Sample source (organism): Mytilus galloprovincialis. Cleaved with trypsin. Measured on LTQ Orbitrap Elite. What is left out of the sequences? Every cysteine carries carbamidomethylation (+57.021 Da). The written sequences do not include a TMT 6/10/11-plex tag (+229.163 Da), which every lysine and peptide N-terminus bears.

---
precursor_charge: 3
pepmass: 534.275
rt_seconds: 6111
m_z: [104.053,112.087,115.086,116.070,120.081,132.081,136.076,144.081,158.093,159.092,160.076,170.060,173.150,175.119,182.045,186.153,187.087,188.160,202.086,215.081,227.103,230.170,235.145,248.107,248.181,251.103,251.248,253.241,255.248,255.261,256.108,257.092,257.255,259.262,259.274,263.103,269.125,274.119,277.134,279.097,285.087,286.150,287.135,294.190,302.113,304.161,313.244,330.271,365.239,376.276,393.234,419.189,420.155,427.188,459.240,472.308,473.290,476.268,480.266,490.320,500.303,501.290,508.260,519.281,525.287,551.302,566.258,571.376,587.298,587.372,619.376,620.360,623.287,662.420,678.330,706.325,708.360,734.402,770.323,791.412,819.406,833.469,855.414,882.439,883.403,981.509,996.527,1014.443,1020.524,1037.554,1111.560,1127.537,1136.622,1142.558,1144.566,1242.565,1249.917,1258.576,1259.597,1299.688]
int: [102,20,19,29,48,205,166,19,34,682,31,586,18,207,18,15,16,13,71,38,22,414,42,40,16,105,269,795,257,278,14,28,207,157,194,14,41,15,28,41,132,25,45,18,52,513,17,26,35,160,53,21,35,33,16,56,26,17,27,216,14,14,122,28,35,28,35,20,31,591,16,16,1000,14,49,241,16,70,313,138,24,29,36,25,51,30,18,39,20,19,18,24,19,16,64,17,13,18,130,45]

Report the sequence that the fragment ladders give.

At charge 3+, a precursor m/z of 534.275 gives a neutral mass of 1599.803 Da.

y ladder (C-terminus first), start = water + proton (19.018):
y1 376.276: +357.258 = K(+229.16)
y2 490.320: +114.044 = N
y3 587.372: +97.052 = P
Whole peptide (MH+) minus the last y ion: 1013.44 = an unread stretch

Here is the b series, read from the N-terminus and starting from a proton (1.007):
b1 393.234: +392.227 = Y with the terminal +229.16
b2 508.260: +115.026 = D
b3 623.287: +115.027 = D
b4 770.323: +147.036 = M(+15.99)
b5 883.403: +113.080 = L/I
b6 1014.443: +131.040 = M
Beyond the last b ion, up to the whole peptide (MH+, less water): 568.36 = an unread stretch

Spectrum assigned to YDDM(ox)IMPNK (calc. 1599.804 Da). These steps cannot tell L from I.

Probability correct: 0.98
Ion assignments: 104.053 -> immonium M | 136.076 -> immonium Y | 230.170 -> intact tag | 294.190 -> y3++ | 365.239 -> a1+ | 376.276 -> y1+ | 393.234 -> b1+ | 472.308 -> y2-H2O+ | 473.290 -> y2-NH3+ | 480.266 -> a2+ | 490.320 -> y2+ | 508.260 -> b2+ | 587.372 -> y3+ | 623.287 -> b3+ | 706.325 -> b4-CH4SO+ | 770.323 -> b4+ | 819.406 -> b5-CH4SO+ | 855.414 -> a5+ | 883.403 -> b5+ | 1014.443 -> b6+